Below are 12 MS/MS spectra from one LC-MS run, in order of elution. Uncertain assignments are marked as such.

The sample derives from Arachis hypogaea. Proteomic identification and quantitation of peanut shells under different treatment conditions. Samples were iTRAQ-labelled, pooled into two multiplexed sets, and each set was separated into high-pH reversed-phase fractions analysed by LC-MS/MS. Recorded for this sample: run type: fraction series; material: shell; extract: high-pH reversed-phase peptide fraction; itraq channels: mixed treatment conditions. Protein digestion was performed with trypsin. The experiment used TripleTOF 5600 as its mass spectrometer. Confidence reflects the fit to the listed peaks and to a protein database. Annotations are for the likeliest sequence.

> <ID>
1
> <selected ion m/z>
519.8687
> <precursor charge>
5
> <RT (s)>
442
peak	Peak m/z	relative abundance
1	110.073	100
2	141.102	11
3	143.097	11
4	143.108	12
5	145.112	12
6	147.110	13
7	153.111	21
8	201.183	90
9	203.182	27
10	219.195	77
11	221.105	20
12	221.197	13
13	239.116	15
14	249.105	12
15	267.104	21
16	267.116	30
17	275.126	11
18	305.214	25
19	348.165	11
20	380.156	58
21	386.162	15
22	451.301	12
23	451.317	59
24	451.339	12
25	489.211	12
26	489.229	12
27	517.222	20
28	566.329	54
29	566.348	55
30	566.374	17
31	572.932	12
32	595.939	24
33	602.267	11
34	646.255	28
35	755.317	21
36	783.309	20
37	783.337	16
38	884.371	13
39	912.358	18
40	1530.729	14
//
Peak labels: 110.073 H immonium, 305.214 tag ion, 380.156 b3, 451.317 y1, 517.222 b4, 566.348 y2, 572.932 b12+++, 646.255 b5, 755.317 a6, 783.309 b6, 912.358 b7, 1530.729 b10
Call: [+42.0106]-AEHHEHEEGK[+304.2054]GESLLDK[+304.2054]
Posterior probability: 99%
Lower-ranked matches: nothing close
Elemental formula: C97[13C]14H175N31[15N]2O38 | Bond coverage: 9 of 16 | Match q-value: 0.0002

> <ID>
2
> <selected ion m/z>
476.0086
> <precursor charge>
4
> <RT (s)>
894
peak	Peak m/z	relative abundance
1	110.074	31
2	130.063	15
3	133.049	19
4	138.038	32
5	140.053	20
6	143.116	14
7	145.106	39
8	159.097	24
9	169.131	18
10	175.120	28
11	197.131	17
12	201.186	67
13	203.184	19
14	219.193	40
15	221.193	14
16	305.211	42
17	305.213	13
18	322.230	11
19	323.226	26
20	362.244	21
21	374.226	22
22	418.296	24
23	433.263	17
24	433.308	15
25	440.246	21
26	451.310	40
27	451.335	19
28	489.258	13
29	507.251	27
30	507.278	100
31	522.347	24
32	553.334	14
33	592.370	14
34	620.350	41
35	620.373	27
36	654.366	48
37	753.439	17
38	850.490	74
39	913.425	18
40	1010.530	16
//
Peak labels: 110.074 H immonium, 175.120 y1, 305.213 tag ion, 489.258 b2-H2O, 507.278 b2, 592.370 a3, 620.350 b3, 654.366 y5, 753.439 y6, 850.490 y7, 1010.530 y8
Call: [+304.2054]-SDLVATC[+57.0215]PVTLQHR
Posterior probability: 99%
Lower-ranked matches: nothing close
Elemental formula: C74[13C]7H137N24[15N]O25S | Bond coverage: 7 of 13 | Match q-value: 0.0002

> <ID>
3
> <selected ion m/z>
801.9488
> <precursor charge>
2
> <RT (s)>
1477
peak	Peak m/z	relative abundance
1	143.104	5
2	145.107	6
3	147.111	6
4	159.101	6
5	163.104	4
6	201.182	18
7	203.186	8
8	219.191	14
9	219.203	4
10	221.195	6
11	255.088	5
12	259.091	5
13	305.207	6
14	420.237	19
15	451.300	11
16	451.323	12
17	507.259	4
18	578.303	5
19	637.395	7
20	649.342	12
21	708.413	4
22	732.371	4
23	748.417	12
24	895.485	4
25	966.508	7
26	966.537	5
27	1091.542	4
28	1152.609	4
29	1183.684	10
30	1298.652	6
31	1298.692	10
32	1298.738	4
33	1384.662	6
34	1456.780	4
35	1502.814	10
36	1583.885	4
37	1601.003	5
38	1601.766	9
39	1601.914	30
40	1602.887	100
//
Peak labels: 420.237 b1, 451.323 y1, 578.303 b3, 637.395 y2, 649.342 b4, 748.417 b5, 895.485 b6, 966.508 b7, 1152.609 b8, 1183.684 y8
Call: [+304.2054]-DSAAVFAWK[+304.2054]
Posterior probability: 99%
Lower-ranked matches: nothing close
Elemental formula: C61[13C]14H115N17[15N]2O19 | Bond coverage: 7 of 8 | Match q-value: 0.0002

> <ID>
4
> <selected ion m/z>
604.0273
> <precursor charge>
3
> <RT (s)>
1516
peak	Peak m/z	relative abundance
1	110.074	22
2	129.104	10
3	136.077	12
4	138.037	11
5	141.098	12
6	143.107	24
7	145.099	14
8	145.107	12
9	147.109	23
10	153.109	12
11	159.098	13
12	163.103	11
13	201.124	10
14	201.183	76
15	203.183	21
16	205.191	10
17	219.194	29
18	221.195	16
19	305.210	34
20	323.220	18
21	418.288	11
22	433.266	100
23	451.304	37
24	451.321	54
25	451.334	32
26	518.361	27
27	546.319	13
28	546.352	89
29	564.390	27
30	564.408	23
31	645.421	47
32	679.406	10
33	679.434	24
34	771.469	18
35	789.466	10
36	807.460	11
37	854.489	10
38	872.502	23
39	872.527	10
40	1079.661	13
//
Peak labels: 305.210 tag ion, 433.266 b1, 451.321 y1, 518.361 a2, 546.319 y7-NH3++, 546.352 b2, 564.408 y2, 645.421 b3, 679.434 y3, 771.469 b5-H2O, 789.466 b5, 872.502 b6-H2O
Call: [+304.2054]-QIVGSTLQDLK[+304.2054]
Posterior probability: 99%
Lower-ranked matches: nothing close
Elemental formula: C66[13C]14H140N20[15N]2O24 | Bond coverage: 7 of 10 | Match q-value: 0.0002

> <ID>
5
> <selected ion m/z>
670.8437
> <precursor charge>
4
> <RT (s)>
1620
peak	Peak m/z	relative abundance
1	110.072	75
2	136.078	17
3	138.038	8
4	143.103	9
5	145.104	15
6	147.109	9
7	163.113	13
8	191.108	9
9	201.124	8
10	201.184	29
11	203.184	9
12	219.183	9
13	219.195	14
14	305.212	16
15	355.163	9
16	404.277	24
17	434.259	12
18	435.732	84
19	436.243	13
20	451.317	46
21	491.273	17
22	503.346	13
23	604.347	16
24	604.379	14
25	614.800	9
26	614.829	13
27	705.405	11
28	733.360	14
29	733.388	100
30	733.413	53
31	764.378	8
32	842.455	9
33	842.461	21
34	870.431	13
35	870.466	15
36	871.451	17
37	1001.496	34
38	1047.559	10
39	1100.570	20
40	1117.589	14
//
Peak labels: 305.212 tag ion, 404.277 b1, 451.317 y1, 503.346 b2, 1047.559 b7
Call: [+304.2054]-VVTVDDNPQEILNEDDEK[+304.2054]
Posterior probability: 60%
Lower-ranked matches: nothing close

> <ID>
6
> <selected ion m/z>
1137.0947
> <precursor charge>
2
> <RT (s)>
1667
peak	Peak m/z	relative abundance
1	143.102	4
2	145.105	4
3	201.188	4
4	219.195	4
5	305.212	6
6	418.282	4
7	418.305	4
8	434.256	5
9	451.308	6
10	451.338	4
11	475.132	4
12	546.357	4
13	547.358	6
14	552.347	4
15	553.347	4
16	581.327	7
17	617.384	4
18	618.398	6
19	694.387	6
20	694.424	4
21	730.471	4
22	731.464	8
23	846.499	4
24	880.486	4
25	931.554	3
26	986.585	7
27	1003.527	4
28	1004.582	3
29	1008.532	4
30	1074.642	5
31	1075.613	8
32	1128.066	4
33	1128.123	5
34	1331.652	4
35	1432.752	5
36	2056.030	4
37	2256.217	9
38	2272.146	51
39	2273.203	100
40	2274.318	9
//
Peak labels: 305.212 tag ion, 434.256 b1, 581.327 b2, 880.486 b4, 1008.532 b5, 1128.123 p-H2O++, 1331.652 b8, 2273.203 p
Call: [+304.2054]-EFLWQEGHTAFATK[+304.2054]
Posterior probability: 90%
Lower-ranked matches: nothing close
Elemental formula: C92[13C]14H157N25[15N]2O28 | Bond coverage: 5 of 13 | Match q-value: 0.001

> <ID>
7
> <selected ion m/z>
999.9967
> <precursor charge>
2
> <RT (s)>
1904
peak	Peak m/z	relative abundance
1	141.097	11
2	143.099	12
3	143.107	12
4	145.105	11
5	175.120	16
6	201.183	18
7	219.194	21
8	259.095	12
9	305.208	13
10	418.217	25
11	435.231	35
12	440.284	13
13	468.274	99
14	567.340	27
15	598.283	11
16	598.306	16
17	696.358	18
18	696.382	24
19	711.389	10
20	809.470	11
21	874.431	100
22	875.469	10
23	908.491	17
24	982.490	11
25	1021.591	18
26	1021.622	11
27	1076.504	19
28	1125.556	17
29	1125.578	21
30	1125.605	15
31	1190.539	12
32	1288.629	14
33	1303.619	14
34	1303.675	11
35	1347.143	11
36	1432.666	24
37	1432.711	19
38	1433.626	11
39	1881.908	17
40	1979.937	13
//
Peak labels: 175.120 y1, 418.217 y3-NH3, 435.231 y3, 440.284 a1, 468.274 b1, 567.340 b2, 598.306 y4, 696.382 b3, 711.389 y5, 809.470 b4, 874.431 y6, 1076.504 y8, 1125.578 b7, 1190.539 y9, 1288.629 b8, 1303.619 y10, 1432.666 y11
Call: [+304.2054]-YVELNSDYIYPYR
Posterior probability: 99%
Lower-ranked matches: nothing close
Elemental formula: C87[13C]7H135N20[15N]O27 | Bond coverage: 10 of 12 | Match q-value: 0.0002

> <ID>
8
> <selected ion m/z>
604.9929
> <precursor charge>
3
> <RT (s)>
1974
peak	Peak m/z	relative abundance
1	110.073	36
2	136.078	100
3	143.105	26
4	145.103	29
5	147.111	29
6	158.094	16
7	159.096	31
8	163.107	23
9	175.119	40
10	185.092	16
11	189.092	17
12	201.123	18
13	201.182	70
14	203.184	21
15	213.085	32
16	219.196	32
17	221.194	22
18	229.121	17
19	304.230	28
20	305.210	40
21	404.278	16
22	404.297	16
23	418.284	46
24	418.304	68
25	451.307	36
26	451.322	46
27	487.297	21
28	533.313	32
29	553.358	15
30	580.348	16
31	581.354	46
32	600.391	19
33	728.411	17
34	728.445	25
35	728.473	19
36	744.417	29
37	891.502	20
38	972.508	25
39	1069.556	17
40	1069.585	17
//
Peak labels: 136.078 Y immonium, 158.094 y1-NH3, 175.119 y1, 305.210 tag ion, 418.304 b1, 487.297 y4, 553.358 a2, 581.354 b2, 600.391 y5, 728.445 y7, 744.417 b3, 972.508 y9, 1069.556 y10
Call: [+304.2054]-LYYPDEGALQALR
Posterior probability: 99%
Lower-ranked matches: nothing close
Elemental formula: C76[13C]7H129N20[15N]O24 | Bond coverage: 8 of 12 | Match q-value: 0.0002

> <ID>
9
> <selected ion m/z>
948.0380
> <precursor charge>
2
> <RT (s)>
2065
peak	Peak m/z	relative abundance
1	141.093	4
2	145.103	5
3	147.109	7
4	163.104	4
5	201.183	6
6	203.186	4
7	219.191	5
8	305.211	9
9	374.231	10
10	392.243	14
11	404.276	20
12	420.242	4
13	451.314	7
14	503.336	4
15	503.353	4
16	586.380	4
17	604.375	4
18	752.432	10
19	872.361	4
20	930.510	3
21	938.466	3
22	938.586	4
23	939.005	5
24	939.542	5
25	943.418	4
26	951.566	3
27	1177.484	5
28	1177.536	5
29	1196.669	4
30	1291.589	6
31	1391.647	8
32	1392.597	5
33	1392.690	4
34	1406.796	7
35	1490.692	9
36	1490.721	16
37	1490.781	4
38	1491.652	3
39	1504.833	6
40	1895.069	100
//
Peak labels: 392.243 b1, 752.432 y14++, 938.586 y9, 939.542 p-NH3++, 1196.669 y11, 1406.796 y13
Call: [+304.2054]-SPPIEEVIQAGVVPR
Posterior probability: 90%
Lower-ranked matches: nothing close
Elemental formula: C78[13C]7H143N22[15N]O25 | Bond coverage: 4 of 14 | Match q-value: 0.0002

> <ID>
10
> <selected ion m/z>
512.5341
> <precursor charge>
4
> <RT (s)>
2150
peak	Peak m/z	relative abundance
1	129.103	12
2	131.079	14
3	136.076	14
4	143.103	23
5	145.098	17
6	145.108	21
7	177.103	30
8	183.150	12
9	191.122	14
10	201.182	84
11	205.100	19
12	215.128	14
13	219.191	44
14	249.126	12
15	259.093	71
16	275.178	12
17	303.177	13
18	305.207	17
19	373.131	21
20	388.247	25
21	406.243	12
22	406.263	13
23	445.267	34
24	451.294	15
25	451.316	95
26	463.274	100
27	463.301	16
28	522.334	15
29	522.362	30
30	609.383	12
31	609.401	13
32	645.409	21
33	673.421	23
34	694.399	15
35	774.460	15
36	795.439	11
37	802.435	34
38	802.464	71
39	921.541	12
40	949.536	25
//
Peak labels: 406.263 b1, 445.267 b2-H2O, 451.316 y1, 463.274 b2, 522.362 y2, 609.383 y3, 673.421 b4, 795.439 y5, 802.464 b5, 921.541 a6, 949.536 b6
Call: [+304.2054]-TGPLEFVGFADSAK[+304.2054]
Posterior probability: 99%
Lower-ranked matches: nothing close
Elemental formula: C80[13C]14H147N21[15N]2O27 | Bond coverage: 9 of 13 | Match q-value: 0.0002

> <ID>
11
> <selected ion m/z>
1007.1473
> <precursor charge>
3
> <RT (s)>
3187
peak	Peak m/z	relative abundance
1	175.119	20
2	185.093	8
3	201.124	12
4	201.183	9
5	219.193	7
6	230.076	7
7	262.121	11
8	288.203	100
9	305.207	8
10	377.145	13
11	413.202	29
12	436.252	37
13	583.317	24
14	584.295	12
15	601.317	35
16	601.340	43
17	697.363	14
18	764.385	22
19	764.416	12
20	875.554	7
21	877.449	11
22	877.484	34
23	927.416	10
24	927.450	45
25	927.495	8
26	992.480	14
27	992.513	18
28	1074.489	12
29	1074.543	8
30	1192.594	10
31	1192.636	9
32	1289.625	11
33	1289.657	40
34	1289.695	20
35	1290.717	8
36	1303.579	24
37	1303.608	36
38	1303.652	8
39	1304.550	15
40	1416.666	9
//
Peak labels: 175.119 y1, 185.093 PS internal, 201.124 SL internal, 230.076 ND internal, 288.203 y2, 377.145 FND internal, 413.202 PSLD internal, 436.252 b1, 583.317 b2, 584.295 y5-NH3, 601.340 y5, 697.363 b3, 764.385 y6, 877.484 y7, 927.450 b5, 992.513 y8, 1074.543 b6, 1192.636 y10, 1289.657 y11, 1303.579 b8, 1416.666 b9
Call: [+304.2054]-MFNTEFNDIAENPSLDLYPTDLR
Posterior probability: 99%
Lower-ranked matches: nothing close
Elemental formula: C127[13C]7H203N32[15N]O44S | Bond coverage: 15 of 22 | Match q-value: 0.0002

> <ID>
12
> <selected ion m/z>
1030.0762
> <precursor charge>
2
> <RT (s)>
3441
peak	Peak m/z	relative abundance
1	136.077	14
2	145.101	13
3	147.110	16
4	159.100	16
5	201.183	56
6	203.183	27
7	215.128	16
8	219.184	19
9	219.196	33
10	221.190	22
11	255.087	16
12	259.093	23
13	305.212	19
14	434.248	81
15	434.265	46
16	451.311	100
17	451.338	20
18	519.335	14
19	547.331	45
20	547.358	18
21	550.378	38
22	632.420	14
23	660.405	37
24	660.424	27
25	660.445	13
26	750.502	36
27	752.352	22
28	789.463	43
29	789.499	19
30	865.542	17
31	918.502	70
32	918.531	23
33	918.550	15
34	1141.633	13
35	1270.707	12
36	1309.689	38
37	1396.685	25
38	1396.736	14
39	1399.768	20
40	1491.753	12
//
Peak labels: 136.077 Y immonium, 259.093 EE internal, 305.212 tag ion, 434.248 b1, 451.311 y1, 519.335 a2, 547.331 b2, 550.378 y2, 632.420 a3, 660.424 b3, 750.502 y4, 789.463 b4, 865.542 y5, 918.502 b5, 1270.707 y8, 1309.689 b8, 1396.736 b9, 1399.768 y9
Call: [+304.2054]-ELLEEIYDSIVK[+304.2054]
Posterior probability: 99%
Lower-ranked matches: nothing close
Elemental formula: C80[13C]14H155N19[15N]2O29 | Bond coverage: 10 of 11 | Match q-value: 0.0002